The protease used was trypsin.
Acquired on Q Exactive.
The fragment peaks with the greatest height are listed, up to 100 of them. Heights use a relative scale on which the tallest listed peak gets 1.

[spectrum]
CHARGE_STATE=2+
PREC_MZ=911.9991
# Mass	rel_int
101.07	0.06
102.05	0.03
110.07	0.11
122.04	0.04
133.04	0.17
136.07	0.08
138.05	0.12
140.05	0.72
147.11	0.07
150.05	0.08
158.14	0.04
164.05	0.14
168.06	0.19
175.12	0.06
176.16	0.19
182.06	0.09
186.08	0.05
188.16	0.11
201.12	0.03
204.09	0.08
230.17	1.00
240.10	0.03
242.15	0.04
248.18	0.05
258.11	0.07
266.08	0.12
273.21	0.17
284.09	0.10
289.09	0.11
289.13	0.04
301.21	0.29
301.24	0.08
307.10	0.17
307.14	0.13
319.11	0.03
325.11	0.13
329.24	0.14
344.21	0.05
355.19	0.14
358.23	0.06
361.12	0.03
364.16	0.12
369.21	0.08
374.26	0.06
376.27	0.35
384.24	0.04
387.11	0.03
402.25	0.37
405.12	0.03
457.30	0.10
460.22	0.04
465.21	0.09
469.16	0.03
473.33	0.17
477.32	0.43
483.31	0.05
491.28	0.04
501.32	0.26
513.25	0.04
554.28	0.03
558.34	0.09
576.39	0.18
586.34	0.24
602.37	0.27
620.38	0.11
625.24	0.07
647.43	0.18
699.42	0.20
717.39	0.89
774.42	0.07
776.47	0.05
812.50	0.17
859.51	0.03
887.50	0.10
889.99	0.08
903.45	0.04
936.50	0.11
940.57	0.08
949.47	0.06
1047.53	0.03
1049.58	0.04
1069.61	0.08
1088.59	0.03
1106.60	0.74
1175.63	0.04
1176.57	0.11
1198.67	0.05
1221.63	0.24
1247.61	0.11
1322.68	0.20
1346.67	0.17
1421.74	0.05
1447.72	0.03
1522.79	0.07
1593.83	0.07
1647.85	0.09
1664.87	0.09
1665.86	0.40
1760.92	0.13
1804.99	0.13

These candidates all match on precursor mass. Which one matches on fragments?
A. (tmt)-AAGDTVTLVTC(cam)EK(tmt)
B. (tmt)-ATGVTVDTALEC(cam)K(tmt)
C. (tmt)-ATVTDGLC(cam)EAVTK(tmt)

(tmt)-ATVTDGLC(cam)EAVTK(tmt), candidate C. b and y ions matched: 4 for A, 7 for B and 24 for C.

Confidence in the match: 0.99
Matched peaks:
  102.05 imm(E)
  133.04 imm(C(cam))
  201.12 internal TV
  230.17 tag ion
  273.21 a(1)+
  301.21 b(1)+
  361.12 internal C(cam)EA
  374.26 a(2)+
  376.27 y(1)+
  384.24 b(2)-H2O+
  402.25 b(2)+
  473.33 a(3)+
  477.32 y(2)+
  483.31 b(3)-H2O+
  501.32 b(3)+
  576.39 y(3)+
  602.37 b(4)+
  647.43 y(4)+
  717.39 b(5)+
  774.42 b(6)+
  776.47 y(5)+
  859.51 a(7)+
  887.50 b(7)+
  936.50 y(6)+
  1047.53 b(8)+
  1049.58 y(7)+
  1088.59 y(8)-H2O+
  1106.60 y(8)+
  1176.57 b(9)+
  1221.63 y(9)+
  1247.61 b(10)+
  1322.68 y(10)+
  1346.67 b(11)+
  1421.74 y(11)+
  1447.72 b(12)+
  1522.79 y(12)+